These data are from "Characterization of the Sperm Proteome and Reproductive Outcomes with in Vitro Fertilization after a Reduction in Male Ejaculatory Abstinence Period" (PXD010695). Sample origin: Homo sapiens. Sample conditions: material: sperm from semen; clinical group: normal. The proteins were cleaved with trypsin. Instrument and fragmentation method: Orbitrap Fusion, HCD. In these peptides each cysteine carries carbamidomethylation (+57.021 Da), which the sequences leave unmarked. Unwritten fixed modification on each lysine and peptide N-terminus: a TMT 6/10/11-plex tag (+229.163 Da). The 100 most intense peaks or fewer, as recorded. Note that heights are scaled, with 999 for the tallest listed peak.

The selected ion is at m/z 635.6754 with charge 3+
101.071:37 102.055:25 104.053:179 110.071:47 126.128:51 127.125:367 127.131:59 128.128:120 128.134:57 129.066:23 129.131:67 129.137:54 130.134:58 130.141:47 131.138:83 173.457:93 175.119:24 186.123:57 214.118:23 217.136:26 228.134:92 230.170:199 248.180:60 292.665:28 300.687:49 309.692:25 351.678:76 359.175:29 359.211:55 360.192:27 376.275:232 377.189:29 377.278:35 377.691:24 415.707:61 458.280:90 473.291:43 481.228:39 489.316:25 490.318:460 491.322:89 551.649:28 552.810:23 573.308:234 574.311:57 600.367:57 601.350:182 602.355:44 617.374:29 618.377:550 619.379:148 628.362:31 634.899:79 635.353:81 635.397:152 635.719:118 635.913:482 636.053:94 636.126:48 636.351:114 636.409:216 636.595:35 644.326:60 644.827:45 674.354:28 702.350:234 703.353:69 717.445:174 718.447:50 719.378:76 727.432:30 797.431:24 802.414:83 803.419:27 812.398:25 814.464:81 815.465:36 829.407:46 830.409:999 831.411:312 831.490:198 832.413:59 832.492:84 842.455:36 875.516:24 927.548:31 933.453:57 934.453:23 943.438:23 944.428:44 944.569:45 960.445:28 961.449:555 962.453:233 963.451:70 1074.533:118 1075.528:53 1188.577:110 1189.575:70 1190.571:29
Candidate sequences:
* EVDEQMLNVQNK | 99%
Modified residues: only the fixed ones | Calculated mass: 1904.0079 Da | Matched intensity: 76% | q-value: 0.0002 | Measured neutral mass: 1904.004 Da | Stretches of unproven order: none
Peak annotations: 101.071 Imm-Q, 102.055 Imm-E, 104.053 Imm-M, 126.128 reporter ion, 127.125 reporter ion, 127.131 reporter ion, 128.128 reporter ion, 128.134 reporter ion, 129.131 reporter ion, 129.137 reporter ion, 130.134 reporter ion, 130.141 reporter ion, 131.138 reporter ion, 186.123 int NV-CO, 214.118 int NV, 228.134 int LN, 230.170 intact tag, 309.692 y3 2+, 359.175 int MLN, 359.211 b1, 376.275 y1, 377.278 y1 iso1, 458.280 b2, 473.291 y2-NH3, 490.318 y2, 491.322 y2 iso1, 573.308 b3, 574.311 b3 iso1, 600.367 y3-H2O, 601.350 y3-NH3, 602.355 y3-NH3 iso1, 618.377 y3, 619.379 y3 iso1, 674.354 a4, 702.350 b4, 703.353 b4 iso1, 717.445 y4, 718.447 y4 iso1, 802.414 a5, 803.419 a5 iso1, 812.398 b5-H2O, 814.464 y5-NH3, 815.465 y5-NH3 iso1, 830.409 b5, 831.411 b5 iso1, 831.490 y5, 832.413 b5 iso2, 832.492 y5 iso1, 927.548 y6-NH3, 933.453 a6, 934.453 a6 iso1, 943.438 b6-H2O, 944.428 b6-NH3, 944.569 y6, 961.449 b6, 962.453 b6 iso1, 963.451 b6 iso2, 1074.533 b7, 1075.528 b7 iso1, 1188.577 b8, 1189.575 b8 iso1, 1190.571 b8 iso2